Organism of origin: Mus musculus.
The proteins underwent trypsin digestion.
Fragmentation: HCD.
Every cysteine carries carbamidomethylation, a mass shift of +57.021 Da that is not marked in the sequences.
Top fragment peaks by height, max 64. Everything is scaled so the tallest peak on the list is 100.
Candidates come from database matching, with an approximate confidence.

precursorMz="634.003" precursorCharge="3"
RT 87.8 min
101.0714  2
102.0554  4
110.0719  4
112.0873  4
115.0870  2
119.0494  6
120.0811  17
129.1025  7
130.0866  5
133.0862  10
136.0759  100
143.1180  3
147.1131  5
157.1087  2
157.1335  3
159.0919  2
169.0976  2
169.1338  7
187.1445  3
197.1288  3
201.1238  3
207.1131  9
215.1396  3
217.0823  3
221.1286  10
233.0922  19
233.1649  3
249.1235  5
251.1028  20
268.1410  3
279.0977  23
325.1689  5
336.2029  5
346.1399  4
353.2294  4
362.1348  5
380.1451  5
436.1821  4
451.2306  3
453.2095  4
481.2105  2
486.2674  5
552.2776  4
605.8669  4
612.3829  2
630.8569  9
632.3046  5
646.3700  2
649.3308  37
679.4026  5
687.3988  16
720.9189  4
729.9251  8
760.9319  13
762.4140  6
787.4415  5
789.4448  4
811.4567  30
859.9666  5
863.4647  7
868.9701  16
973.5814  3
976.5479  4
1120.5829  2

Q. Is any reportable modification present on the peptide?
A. No, nothing to report.

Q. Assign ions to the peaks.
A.
- y(3) +RDY, 453.2095
- y(4) +V, 552.2776
- y(5) +P, 649.3308
- y(5)(2+), 325.1689
- y(6) +I, 762.4140
- y(7) +T, 863.4647
- y(8) +I, 976.5479
- y(10)(2+) +QR, 630.8569
- y(11)(2+) +I, 687.3988
- y(12)(2+) +F, 760.9319
- y(13)(2+) +T, 811.4567
- y(14)(2+) +D, 868.9701
- b(2) +YD, 279.0977
- b(3) +T, 380.1451
- b(14)(2+), 859.9666
- y(3)-NH3, 436.1821
- y(5)-NH3, 632.3046
- b(3)-H2O, 362.1348
- b(9)-H2O, 1120.5829
- a(2), 251.1028
- internal PV-CO, 169.1338
- internal IT-CO, 187.1445
- internal PV, 197.1288
- internal IT, 215.1396
- internal DT, 217.0823
- internal TF-CO, 221.1286
- internal TF, 249.1235
- internal PVR, 353.2294
- Q immonium, 101.0714
- R-NH3 immonium, 112.0873
- F immonium, 120.0811
- Y immonium, 136.0759

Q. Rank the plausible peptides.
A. {"YDTFIQRITIPVRDY": 0.99}

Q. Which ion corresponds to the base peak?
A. Peak m/z 136.0759 -> Y immonium: the immonium ion of tyrosine.